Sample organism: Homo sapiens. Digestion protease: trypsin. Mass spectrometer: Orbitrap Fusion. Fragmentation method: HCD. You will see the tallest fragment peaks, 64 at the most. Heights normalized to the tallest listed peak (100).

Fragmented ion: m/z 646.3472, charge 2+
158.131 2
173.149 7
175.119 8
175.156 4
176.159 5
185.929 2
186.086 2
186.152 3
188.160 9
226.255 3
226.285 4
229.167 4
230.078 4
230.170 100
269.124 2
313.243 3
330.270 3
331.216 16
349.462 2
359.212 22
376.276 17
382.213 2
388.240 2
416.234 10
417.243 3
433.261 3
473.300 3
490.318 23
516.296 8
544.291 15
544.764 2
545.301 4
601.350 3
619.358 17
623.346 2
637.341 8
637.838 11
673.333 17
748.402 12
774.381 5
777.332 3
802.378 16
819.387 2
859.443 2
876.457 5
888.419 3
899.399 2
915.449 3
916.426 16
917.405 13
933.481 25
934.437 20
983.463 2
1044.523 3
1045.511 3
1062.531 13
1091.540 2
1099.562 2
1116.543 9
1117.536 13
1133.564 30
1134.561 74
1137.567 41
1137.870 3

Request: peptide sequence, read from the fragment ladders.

Precursor m/z 646.3472, charge 2+, neutral mass 1290.680 Da.

With water plus a proton (19.018) as the starting point, the y ladder from the C-terminus reads:
y1 376.276: +357.258 = K(+229.16)
y2 490.318: +114.042 = N
y3 619.358: +129.040 = E
y4 748.402: +129.044 = E
y5 876.457: +128.055 = Q
y6 933.481: +57.024 = G
Beyond the last y ion, up to the whole peptide (MH+): 358.21 = E with the terminal +229.16

b ions in order from the N-terminus, measured from a proton (1.007):
b1 359.212: +358.205 = E with the terminal +229.16
b2 416.234: +57.022 = G
b3 544.291: +128.057 = Q
b4 673.333: +129.042 = E
b5 802.378: +129.045 = E
b6 916.426: +114.048 = N
From the last b ion to the whole peptide (MH+ - H2O): 357.25 = K(+229.16)

The peptide in the match is [TMT6plex]-EGQEENK[TMT6plex], at 1290.682 Da by calculation.

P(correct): 99%
Fragment annotation: {"230.170": "tag ion", "331.216": "a1", "359.212": "b1", "376.276": "y1", "388.240": "a2", "416.234": "b2", "490.318": "y2", "516.296": "a3", "544.291": "b3", "601.350": "y3-H2O", "619.358": "y3", "637.341": "p-H2O++", "637.838": "p-NH3++", "673.333": "b4", "748.402": "y4", "774.381": "a5", "802.378": "b5", "859.443": "y5-NH3", "876.457": "y5", "888.419": "a6", "899.399": "b6-NH3", "916.426": "b6", "933.481": "y6"}